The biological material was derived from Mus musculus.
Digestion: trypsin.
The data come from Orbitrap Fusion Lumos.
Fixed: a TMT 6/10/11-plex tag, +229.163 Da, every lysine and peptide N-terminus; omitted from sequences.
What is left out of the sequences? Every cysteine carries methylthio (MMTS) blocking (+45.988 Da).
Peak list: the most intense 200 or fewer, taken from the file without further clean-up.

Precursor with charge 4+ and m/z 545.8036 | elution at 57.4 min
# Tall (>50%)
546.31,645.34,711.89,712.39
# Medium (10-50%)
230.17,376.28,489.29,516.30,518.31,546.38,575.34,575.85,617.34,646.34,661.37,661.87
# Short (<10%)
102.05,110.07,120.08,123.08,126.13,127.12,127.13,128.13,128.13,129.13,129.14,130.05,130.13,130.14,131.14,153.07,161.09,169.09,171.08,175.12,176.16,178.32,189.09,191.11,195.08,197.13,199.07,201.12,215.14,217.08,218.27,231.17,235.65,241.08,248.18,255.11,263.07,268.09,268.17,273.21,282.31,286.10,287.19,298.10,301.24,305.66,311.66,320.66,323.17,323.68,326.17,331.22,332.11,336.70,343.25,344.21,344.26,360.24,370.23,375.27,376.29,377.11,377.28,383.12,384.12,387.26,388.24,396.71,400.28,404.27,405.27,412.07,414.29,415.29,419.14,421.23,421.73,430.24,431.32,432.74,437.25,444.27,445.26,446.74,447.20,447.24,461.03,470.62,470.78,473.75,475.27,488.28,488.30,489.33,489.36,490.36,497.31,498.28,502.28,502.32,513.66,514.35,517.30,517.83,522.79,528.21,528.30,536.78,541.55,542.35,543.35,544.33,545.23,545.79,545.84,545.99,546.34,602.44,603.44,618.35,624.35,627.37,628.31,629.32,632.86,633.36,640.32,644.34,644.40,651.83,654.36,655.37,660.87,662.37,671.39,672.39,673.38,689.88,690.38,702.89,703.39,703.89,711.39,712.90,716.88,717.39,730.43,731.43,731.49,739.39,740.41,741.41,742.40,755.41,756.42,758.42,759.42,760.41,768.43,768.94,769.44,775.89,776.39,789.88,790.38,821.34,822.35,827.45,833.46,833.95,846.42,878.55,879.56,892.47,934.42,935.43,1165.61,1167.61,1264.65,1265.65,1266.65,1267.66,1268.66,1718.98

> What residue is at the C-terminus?
Lysine, K.

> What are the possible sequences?
GTQEITGDDRFELIK, probability 99%

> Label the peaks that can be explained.
102.05 -> E immonium | 120.08 -> F immonium | 126.13 -> tag reporter | 127.12 -> tag reporter | 127.13 -> tag reporter | 128.13 -> tag reporter | 128.13 -> tag reporter | 129.13 -> tag reporter | 129.14 -> tag reporter | 130.13 -> tag reporter | 130.14 -> tag reporter | 131.14 -> tag reporter | 197.13 -> int IT-H2O | 215.14 -> int IT | 230.17 -> tag ion | 231.17 -> tag ion+i | 287.19 -> b1 | 360.24 -> a2 | 370.23 -> b2-H2O | 376.28 -> y1 | 377.28 -> y1+i | 388.24 -> b2 | 488.30 -> a3 | 489.36 -> y2 | 490.36 -> y2+i | 498.28 -> b3-H2O | 516.30 -> b3 | 517.30 -> b3+i | 517.83 -> y6^2 | 541.55 -> precursor-NH3^4 | 575.34 -> y7^2 | 575.85 -> y7^2+i | 602.44 -> y3 | 603.44 -> y3+i | 617.34 -> a4 | 618.35 -> a4+i | 624.35 -> y8-NH3^2 | 628.31 -> b4-NH3 | 629.32 -> b4-NH3+i | 632.86 -> y8^2 | 633.36 -> y8^2+i | 645.34 -> b4 | 646.34 -> b4+i | 651.83 -> b10^2 | 661.37 -> y9^2 | 661.87 -> y9^2+i | 662.37 -> y9^2+2i | 702.89 -> y10-H2O^2 | 703.39 -> y10-H2O^2+i | 703.89 -> y10-H2O^2+2i | 711.89 -> y10^2 | 712.39 -> y10^2+i | 712.90 -> y10^2+2i | 730.43 -> a5 | 731.43 -> a5+i | 731.49 -> y4 | 740.41 -> b5-H2O | 758.42 -> b5 | 759.42 -> b5+i | 768.43 -> y11^2 | 768.94 -> y11^2+i | 769.44 -> y11^2+2i | 789.88 -> b12^2 | 790.38 -> b12^2+i | 846.42 -> b13^2 | 878.55 -> y5 | 879.56 -> y5+i